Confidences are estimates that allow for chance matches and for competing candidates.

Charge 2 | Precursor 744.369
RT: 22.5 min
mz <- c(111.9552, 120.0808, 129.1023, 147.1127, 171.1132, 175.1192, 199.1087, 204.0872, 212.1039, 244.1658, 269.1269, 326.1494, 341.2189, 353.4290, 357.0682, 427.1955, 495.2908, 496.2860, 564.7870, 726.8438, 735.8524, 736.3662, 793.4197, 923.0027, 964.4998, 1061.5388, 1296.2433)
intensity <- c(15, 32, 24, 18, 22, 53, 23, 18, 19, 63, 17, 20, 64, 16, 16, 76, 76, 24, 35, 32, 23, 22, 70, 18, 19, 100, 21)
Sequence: TPNNPGNPSNPGPPK (confidence 99%)
Modifications: none
Chemical formula: C63H98N20O22
Explained intensity: 66%
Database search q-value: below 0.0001
Source protein: Voltage-dependent P/Q-type calcium channel subunit alpha-1A (Cacna1a, P97445)
Position in protein: 1077-1091
Neutral mass: 1486.723 Da
Order taken from the database: T1-P2, G6-N7, P8-N10, P11-G12
Assigned peaks: y1-H2O+ = 129.1023, y1+ = 147.1127, a2+ = 171.1132, b2+ = 199.1087, int. PN = 212.1039, y2+ = 244.1658, int. NPG = 269.1269, y3+ = 341.2189, b4+ = 427.1955, y5+ = 495.2908, parent-NH3++ = 735.8524, y8+ = 793.4197, y10+ = 964.4998, y11+ = 1061.5388

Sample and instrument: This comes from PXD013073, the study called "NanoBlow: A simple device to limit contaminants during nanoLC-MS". The biological material was derived from Mus musculus. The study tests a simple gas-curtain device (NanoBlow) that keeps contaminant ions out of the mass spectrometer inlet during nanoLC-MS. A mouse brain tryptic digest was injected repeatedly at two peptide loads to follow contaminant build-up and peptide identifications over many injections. Experimental condition: material: brain tryptic digest; dose: 100 ng peptide injected. The digestion used trypsin. Acquisition details: instrument Q Exactive, fragmentation HCD.